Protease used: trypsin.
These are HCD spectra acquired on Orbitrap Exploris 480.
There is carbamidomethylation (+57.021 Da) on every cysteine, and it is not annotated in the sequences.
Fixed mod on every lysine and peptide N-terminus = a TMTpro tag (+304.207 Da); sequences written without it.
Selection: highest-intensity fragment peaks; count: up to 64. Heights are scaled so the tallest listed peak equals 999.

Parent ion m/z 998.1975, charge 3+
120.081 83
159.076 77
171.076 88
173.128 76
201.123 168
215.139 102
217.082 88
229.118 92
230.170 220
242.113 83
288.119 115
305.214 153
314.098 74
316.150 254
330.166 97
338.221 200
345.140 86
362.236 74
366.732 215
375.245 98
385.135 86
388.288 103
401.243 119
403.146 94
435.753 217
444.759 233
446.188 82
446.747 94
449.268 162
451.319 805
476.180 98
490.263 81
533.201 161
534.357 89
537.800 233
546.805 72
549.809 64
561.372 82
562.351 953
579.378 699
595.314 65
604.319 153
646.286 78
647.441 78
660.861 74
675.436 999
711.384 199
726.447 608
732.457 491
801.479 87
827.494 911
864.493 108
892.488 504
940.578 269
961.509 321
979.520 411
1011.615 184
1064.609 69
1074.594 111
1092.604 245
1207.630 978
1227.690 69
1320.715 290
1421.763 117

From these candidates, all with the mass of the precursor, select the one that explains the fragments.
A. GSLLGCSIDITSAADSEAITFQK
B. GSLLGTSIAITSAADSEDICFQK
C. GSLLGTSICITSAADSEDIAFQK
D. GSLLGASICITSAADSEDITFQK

The answer is A, GSLLGCSIDITSAADSEAITFQK.

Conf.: 0.99
Annotation:
- y1, 451.319
- y2, 579.378
- y3, 726.447
- y4, 827.494
- y5, 940.578
- y6, 1011.615
- y8, 1227.690
- b1, 362.236
- b2, 449.268
- b3, 562.351
- b4, 675.436
- b5, 732.457
- b6, 892.488
- b7, 979.520
- b8, 1092.604
- b9, 1207.630
- b10, 1320.715
- b11, 1421.763
- y2-H2O, 561.372
- b7-H2O, 961.509
- b8-H2O, 1074.594
- a3, 534.357
- a4, 647.441
- a6, 864.493
- a8, 1064.609
- internal SA, 159.076
- internal SL-CO, 173.128
- internal SL, 201.123
- internal IT, 215.139
- internal SE, 217.082
- internal ID, 229.118
- internal SEA, 288.119
- internal SID, 316.150
- internal DIT, 330.166
- internal SAAD, 345.140
- internal ADSE, 403.146
- internal CSID, 476.180
- internal ITFQ, 490.263
- immonium F, 120.081
- tag ion, 305.214